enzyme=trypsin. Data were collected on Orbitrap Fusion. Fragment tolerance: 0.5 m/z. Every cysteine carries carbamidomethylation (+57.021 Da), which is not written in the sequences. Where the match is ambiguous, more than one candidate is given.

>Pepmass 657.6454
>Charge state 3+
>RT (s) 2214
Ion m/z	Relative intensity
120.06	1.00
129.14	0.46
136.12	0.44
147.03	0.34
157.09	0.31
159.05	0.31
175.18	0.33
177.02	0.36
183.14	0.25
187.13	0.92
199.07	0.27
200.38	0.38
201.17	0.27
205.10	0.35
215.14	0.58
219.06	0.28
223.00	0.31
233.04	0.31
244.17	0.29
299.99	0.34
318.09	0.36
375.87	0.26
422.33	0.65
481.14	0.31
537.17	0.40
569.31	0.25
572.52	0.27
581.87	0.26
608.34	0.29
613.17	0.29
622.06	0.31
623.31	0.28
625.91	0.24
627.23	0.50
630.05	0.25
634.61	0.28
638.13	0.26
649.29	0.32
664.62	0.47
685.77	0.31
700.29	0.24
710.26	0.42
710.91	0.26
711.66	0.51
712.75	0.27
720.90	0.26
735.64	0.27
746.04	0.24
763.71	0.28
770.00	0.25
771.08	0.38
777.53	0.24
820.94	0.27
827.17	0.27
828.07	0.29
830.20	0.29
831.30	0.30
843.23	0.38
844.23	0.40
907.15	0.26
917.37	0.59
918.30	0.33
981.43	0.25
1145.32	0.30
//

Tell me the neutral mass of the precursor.
1969.914 Da, i.e. (m/z − 1.00728) × 3.

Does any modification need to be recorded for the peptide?
No.

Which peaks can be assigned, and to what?
- y1 +R, 175.18
- y4 +AWH, 569.31
- y8, 917.37
- y11++ +EDI, 638.13
- y12++ +F, 711.66
- y14++ +TM, 827.17
- b2 +GF, 205.10
- b3 +L, 318.09
- y5-H2O, 608.34
- a2, 177.02
- y7 or b15++, 830.20
- immonium F, 120.06
- immonium W, 159.05
- y8 isotope, 918.30

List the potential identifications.
GFLTMFEDISGFGAWHR (confidence 0.99)

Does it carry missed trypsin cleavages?
Missed sites: 0.

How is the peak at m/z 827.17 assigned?
That's y14++ at m/z 827.17, in other words the last 14 residues (TMFEDISGFGAWHR), charge 2+.